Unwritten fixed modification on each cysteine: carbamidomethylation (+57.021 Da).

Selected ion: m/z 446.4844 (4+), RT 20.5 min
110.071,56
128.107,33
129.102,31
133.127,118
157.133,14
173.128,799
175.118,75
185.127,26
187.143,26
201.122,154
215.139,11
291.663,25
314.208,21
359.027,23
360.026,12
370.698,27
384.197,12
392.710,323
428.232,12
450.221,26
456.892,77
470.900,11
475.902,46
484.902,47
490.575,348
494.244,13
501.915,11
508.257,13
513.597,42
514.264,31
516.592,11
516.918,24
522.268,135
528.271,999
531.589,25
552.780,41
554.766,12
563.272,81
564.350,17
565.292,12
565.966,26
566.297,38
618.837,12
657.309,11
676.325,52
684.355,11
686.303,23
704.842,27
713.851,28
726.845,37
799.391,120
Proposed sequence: SLLTSRPEDTTHNRR
Estimated confidence: 0.99
Modifications: none
Mass error: -2.7 ppm
Intensity explained: 77%
Bond coverage: 10 of 14
Protein: FH1/FH2 domain-containing protein 1 (FHOD1, Q9Y613)
Residues: 1055-1069
Order not fixed by the main ion series: S5-R6, P7-E8, H12-N13
Assignments:
* 528.271 = y_13+++
* 173.128 = a_2+
* 490.575 = y_12+++
* 392.710 = y_6++
* 201.122 = b_2+
* 563.272 = y_9++
* 456.892 = y_11+++
* 175.118 = y_1+
* 110.071 = Imm-H
* 676.325 = y_11-NH3++
* 484.902 = b_13+++
* 566.297 = y_14+++ 13C
* 565.966 = y_14+++
* 187.143 = int(LT-CO)
* 450.221 = y_7++
* 291.663 = y_4++
* 314.208 = b_3+
* 565.292 = y_4-NH3+
* 384.197 = y_6-NH3++
* 428.232 = y_3-NH3+
* 215.139 = int(LT)

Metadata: Sampled organism(s): Homo sapiens. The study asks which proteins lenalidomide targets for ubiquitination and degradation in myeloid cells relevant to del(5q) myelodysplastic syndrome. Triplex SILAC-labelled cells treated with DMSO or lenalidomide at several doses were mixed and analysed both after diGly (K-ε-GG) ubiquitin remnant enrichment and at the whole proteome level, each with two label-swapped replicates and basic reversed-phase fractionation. Recorded for this sample: extract: whole proteome; method: triplex SILAC (light/medium/heavy), basic reversed-phase fractionation, Q Exactive; silac mix: light lenalidomide 1 uM, medium lenalidomide 10 uM, heavy DMSO; fraction: 20. The protease used was trypsin. The method of fragmentation was HCD.